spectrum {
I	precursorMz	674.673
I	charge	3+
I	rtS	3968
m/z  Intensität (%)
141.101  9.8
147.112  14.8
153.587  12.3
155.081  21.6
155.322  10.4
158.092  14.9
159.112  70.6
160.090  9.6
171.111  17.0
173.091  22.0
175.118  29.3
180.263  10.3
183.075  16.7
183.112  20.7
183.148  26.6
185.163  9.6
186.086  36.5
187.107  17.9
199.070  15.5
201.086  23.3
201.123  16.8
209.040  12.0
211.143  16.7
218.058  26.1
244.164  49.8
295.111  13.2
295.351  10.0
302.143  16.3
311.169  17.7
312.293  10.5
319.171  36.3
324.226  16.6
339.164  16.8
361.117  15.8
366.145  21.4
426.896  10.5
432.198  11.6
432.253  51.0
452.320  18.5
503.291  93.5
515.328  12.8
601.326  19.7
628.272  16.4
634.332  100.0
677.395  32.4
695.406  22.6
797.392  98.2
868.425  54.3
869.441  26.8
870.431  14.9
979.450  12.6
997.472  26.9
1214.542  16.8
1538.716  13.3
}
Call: EAGVKPIIGC(+57.02)EAYMALGSR
Conf.: 99%
Mods: carbamidomethylation on C10
Formula: C87H144N24O27S2
Observed mass: 2020.997 Da
Residues whose order the peaks leave open: E1-A2, G3-I7, I8-C10, G17-S18
Peak assignments:
y1 +R 175.118
y3 +GS 319.171
y3^2+ 160.090
y4 +L 432.253
y5 +A 503.291
y6 +M 634.332
y7 +Y 797.392
y8 +A 868.425
y9 +E 997.472
b2 +EA 201.086
b7 695.406
y1-NH3 158.092
y3-NH3 302.143
b2-H2O 183.075
b4-H2O 339.164
b7-H2O 677.395
a2 173.091
int. IG 171.111
int. PI-CO 183.148
int. PI 211.143
int. GC(+57.02) 218.058
int. YM 295.111
int. PII 324.226
int. C(+57.02)EA 361.117
int. AYM 366.145
int. KPII 452.320

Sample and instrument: The sample analysed here came from Nitrospira moscoviensis. Recorded for this sample: run type: fraction series; strain: M-1; genome: NZ_CP011801.1; material: cells; medium: NOB mineral salts medium with nitrite; setting: membrane bioreactor, steady state; extract: soluble protein fraction, high pH reversed-phase fractionated; fraction: high pH fraction 5. Digestion of the proteins employed trypsin. Spectrometer: Q Exactive.